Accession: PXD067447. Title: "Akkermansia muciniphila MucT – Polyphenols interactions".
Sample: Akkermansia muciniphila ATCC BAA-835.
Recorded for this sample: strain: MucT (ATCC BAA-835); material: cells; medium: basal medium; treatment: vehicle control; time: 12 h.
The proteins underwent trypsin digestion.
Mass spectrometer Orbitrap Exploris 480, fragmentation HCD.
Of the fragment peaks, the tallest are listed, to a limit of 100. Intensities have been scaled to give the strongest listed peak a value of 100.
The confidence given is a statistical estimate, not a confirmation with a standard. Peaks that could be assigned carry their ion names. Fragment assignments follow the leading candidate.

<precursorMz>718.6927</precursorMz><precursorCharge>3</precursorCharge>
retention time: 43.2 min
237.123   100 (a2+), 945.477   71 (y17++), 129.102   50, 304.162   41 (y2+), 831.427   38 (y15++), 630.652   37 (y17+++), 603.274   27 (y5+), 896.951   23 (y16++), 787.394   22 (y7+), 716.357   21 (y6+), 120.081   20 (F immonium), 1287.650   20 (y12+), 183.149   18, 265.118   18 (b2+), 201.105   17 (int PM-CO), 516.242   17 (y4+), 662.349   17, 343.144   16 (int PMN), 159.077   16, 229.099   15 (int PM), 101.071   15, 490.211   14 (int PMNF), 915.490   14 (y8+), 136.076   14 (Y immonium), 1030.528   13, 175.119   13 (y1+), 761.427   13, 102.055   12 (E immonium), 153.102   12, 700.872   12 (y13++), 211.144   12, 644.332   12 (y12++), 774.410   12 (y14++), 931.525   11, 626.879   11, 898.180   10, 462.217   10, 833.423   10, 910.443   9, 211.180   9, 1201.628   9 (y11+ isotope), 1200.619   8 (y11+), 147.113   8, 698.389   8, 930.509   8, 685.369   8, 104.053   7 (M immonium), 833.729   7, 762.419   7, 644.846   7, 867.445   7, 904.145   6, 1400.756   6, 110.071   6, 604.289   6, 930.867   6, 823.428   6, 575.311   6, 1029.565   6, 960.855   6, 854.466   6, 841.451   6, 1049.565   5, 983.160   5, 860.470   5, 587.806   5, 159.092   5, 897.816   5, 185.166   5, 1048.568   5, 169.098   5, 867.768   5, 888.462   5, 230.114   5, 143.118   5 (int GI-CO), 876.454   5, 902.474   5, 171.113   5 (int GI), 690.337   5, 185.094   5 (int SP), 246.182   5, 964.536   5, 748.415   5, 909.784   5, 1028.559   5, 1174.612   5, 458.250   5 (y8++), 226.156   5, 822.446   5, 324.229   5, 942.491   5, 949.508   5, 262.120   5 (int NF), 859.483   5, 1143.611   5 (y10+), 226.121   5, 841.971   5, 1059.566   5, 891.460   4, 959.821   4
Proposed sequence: TYPMNFLSGIDKALSPDER (high)
Theoretical neutral mass: 2153.0463 Da; Precursor mass error: +4.6 ppm; Matched intensity: 56%; From protein: Serine/threonine protein kinase (Amuc_1994, B2UP34); Protein's organism: Akkermansia muciniphila